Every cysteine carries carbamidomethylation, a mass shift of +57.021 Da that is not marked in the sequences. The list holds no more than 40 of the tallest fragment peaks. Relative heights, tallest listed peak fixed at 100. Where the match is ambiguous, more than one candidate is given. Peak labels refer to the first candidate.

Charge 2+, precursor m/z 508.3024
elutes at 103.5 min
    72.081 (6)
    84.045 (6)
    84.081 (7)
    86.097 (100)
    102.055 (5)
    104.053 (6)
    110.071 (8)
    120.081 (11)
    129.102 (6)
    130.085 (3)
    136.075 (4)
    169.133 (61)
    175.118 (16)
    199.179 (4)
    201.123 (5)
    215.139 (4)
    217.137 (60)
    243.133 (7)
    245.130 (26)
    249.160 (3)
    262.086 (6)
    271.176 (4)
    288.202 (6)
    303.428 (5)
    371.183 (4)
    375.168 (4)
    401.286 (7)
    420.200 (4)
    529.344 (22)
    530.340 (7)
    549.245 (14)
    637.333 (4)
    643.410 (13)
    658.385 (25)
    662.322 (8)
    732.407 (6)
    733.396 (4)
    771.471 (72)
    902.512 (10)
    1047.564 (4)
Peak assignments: {"y1 +R": 175.118, "y2 +L": 288.202, "y3 +I": 401.286, "y4 +Q": 529.344, "y5 +E": 658.385, "y6 +L": 771.471, "y7 +M": 902.512, "b2 +LM": 245.130, "y2-NH3": 271.176, "a2": 217.137, "internal-LE-CO": 215.139, "internal-LE": 243.133, "imm. E-H2O": 84.045, "imm. L/I": 86.097, "imm. E": 102.055, "imm. M": 104.053}
Candidate sequences:
1. LMLEQILR (high, 99%)
Mods: none | Calculated mass: 1014.5896 Da | Backbone bonds with an ion: 7 of 7 | Source protein: UDP-glucose 4-epimerase (BATR1942_17395, A0ABM5M313) | Observed mass: 1014.590 Da | Residues the ladder does not order: none

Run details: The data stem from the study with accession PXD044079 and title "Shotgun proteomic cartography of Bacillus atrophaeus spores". Taxonomy: Bacillus atrophaeus ATCC 9372. Shotgun proteomics was used to catalogue the proteome of Bacillus atrophaeus spores, a biological indicator used to test decontamination procedures. Four spore protein samples were analysed. Experimental condition: strain: ATCC 9372; material: spores; extract: SDS-PAGE single band, trypsin digest. Peptides were generated by digestion with trypsin. Data were collected on Q Exactive HF.